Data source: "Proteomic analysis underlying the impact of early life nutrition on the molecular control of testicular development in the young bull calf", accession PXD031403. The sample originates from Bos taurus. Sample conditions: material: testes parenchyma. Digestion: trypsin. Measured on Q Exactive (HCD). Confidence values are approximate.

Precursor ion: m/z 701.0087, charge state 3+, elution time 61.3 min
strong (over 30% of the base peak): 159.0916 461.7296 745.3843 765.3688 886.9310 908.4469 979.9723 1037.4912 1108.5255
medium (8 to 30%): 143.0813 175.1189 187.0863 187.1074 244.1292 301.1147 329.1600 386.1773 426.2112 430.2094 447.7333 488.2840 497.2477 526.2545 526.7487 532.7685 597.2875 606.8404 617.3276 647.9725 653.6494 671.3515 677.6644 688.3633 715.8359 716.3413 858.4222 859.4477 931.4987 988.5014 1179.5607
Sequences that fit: {"AAWGK(cm)VGGHAAEYGAEALER": "moderate"}
Neutral mass: 2100.004 Da
Peak assignments: 143.0813 [b2], 159.0916 [imm W], 175.1189 [y1], 244.1292 [int GK(cm)], 329.1600 [b3], 386.1773 [b4], 430.2094 [int WGK(cm)], 461.7296 [b9++], 488.2840 [y4], 497.2477 [b10++], 532.7685 [b11++], 597.2875 [b12++], 617.3276 [y5], 653.6494 [y18+++], 671.3515 [b6], 688.3633 [y6], 715.8359 [y14++], 716.3413 [y14++ M+1], 745.3843 [y7], 765.3688 [y15++], 858.4222 [y16++], 886.9310 [y17++], 908.4469 [y8], 979.9723 [y18++], 1037.4912 [y9], 1108.5255 [y10], 1179.5607 [y11]